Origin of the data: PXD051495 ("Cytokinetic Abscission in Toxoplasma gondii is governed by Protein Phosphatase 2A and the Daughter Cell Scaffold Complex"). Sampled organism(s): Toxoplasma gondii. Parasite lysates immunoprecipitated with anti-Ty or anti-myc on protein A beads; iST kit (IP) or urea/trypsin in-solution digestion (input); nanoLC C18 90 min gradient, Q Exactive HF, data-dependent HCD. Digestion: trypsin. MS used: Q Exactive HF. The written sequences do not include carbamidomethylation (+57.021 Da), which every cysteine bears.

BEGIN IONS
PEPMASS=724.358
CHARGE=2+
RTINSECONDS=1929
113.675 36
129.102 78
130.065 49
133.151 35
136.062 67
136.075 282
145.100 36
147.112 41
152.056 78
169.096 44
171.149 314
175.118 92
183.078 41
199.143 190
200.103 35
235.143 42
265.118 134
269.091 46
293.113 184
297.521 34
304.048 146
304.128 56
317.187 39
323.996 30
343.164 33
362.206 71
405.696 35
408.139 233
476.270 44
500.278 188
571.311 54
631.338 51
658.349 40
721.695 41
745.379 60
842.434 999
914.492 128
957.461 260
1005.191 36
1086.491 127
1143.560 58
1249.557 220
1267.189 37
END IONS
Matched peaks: 136.08 Imm-Y; 169.10 AP internal; 171.15 a2; 175.12 y1; 199.14 b2; 265.12 YE-CO internal; 293.11 YE internal; 362.21 b3; 408.14 YED internal; 500.28 y4; 571.31 y5; 658.35 y6; 745.38 y7; 842.43 y8; 957.46 y9; 1086.49 y10; 1249.56 y11
Best candidate: VVYEDPSSAPIDR
Match confidence: near certain
Modifications: none; Calculated monoisotopic mass: 1446.6991 Da; Intensity explained: 72%; Cleavages seen: 9 of 12; Organism: Toxoplasma gondii; Observed mass: 1446.701 Da; Order not fixed by the main ion series: P10-D12